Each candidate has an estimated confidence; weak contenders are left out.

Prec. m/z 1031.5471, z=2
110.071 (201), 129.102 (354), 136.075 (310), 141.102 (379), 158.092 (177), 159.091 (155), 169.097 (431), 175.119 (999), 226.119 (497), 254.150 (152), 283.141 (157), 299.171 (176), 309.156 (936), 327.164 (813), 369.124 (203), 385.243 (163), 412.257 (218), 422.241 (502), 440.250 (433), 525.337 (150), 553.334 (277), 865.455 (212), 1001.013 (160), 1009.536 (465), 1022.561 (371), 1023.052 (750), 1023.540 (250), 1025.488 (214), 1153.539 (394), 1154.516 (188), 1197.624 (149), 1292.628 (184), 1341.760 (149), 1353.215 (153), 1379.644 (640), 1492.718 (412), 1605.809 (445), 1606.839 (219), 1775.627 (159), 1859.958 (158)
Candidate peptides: {"PAGTILLSRQC(+57.02)ATNQYLR": "very strong"}
Modifications: carbamidomethylation on C11 | Calculated mass: 2061.0789 Da | Precursor mass error: +0.3 ppm | Bonds covered: 9 of 17 | Stretches of unproven order: P1-A2, L7-R9, A12-L17
Matched peaks:
110.071 201 unassigned
129.102 354 unassigned
136.075 310 Imm-Y
141.102 379 a(2)
158.092 177 y(1)-NH3
159.091 155 unassigned
169.097 431 b(2)
175.119 999 y(1)
226.119 497 b(3)
254.150 152 unassigned
283.141 157 unassigned
299.171 176 a(4)
309.156 936 b(4)-H2O
327.164 813 b(4)
369.124 203 unassigned
385.243 163 GTIL internal
412.257 218 a(5)
422.241 502 b(5)-H2O
440.250 433 b(5)
525.337 150 a(6)
553.334 277 b(6)
865.455 212 y(7)
1001.013 160 unassigned
1009.536 465 unassigned
1022.561 371 unassigned
1023.052 750 unassigned
1023.540 250 unassigned
1025.488 214 y(8)
1153.539 394 y(9)
1154.516 188 unassigned
1197.624 149 unassigned
1292.628 184 y(10)-NH3
1341.760 149 unassigned
1353.215 153 unassigned
1379.644 640 y(11)-NH3
1492.718 412 y(12)-NH3
1605.809 445 y(13)-NH3
1606.839 219 unassigned
1775.627 159 unassigned
1859.958 158 unassigned

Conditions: Sample conditions: run type: standard. Tandem mass spectra were obtained by HCD. Material: synthetic peptides.